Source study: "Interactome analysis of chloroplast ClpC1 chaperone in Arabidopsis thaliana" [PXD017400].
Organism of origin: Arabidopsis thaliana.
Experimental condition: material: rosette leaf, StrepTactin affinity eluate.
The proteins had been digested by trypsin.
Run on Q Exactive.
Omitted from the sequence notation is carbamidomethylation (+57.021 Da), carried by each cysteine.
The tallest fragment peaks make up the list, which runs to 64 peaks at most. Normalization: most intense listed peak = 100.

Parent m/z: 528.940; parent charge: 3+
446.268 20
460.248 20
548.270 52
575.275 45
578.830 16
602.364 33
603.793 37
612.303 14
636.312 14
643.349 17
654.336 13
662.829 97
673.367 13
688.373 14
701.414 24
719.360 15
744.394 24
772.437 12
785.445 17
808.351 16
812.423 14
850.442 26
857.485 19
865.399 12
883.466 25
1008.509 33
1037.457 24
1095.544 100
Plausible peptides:
1. FLTQSGTFKDGDLR	0.99
Modifications: none
Elemental formula: C70H109N19O23
Intensity explained: 59%
Backbone bonds with an ion: 8 of 13
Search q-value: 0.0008
Neutral mass: 1583.798 Da
Residues the ladder does not order: G6-T7, F8-K9, G11-R14
Peak annotations: 460.248: y4 | 548.270: y10²⁺ | 575.275: y5 | 603.793: y11-NH3²⁺ | 612.303: y11²⁺ | 662.829: y12²⁺ | 719.360: y13²⁺ | 850.442: y7 | 865.399: b8-NH3 | 1008.509: y9 | 1095.544: y10